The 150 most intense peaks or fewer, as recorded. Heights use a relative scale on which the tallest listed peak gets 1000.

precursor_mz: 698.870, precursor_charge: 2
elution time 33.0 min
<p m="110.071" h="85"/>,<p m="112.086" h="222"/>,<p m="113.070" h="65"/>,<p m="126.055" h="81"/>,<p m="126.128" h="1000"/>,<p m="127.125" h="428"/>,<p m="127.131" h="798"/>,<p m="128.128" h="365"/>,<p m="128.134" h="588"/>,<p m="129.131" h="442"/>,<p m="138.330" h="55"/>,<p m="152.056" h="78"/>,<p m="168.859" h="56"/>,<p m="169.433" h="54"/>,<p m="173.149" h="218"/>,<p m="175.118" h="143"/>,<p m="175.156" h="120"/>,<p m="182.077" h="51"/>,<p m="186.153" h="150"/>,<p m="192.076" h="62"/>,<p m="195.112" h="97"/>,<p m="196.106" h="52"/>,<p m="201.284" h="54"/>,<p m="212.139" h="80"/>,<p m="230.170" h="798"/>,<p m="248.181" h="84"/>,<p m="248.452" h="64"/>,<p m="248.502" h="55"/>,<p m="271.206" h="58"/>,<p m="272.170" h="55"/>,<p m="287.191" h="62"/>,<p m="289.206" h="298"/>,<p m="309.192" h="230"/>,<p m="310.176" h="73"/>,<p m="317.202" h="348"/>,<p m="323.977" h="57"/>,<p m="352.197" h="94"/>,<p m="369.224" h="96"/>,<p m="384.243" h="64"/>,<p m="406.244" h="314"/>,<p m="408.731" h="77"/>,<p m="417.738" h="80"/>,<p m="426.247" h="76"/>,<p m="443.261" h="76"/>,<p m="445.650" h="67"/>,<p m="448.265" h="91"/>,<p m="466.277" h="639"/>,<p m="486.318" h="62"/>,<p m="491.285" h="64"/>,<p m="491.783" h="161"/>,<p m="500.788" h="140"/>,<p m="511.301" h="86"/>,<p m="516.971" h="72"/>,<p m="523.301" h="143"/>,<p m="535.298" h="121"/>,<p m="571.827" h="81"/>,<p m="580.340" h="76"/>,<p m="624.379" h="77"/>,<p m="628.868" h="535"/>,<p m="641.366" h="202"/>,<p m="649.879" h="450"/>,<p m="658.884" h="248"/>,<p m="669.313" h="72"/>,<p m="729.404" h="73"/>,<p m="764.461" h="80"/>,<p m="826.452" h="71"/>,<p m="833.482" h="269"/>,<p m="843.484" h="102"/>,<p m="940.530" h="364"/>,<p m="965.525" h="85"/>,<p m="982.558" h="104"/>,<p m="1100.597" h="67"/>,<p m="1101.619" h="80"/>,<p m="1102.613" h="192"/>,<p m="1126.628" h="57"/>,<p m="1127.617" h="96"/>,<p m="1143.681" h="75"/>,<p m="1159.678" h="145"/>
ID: [+229.1629]-SPPPRS[+79.9663]PPPR
Conf.: 99%
Modifications: a TMT 6/10/11-plex tag on the N-terminus and phosphorylation on S6
Calculated monoisotopic mass: 1395.7227 Da
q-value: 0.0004
Measured neutral mass: 1395.725 Da
Residues whose order the peaks leave open: P2-R5
Explained peaks: immonium R-NH3 112.086, tag reporter 126.128, tag reporter 127.125, tag reporter 127.131, tag reporter 128.128, tag reporter 128.134, tag reporter 129.131, y1 175.118, cleaved tag 230.170, y2 272.170, a1 289.206, b1 317.202, y3-NH3 352.197, y3 369.224, y4-H2O 448.265, y4 466.277, y9-H3PO4^2+ 491.783, y5-H3PO4 535.298, prec-H3PO4^2+ 649.879, b5 764.461, b6-H3PO4 833.482, y9-H3PO4 982.558

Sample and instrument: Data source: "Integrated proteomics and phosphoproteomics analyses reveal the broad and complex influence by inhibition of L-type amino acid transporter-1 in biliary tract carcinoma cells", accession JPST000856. The sample was sourced from Homo sapiens. Cells treated with JPH203 for 1 day; proteins digested, TMT-labelled, phosphopeptides enriched by immobilized metal affinity chromatography (IMAC) or whole proteome analysed; fractionated; LC-MS/MS on Q Exactive with MS2-based TMT quantitation. Sample conditions: strain: HuCCT1; material: biliary tract cancer cells; extract: IMAC phosphopeptide enrichment. Digestion of the proteins employed trypsin. Acquisition was done on Q Exactive.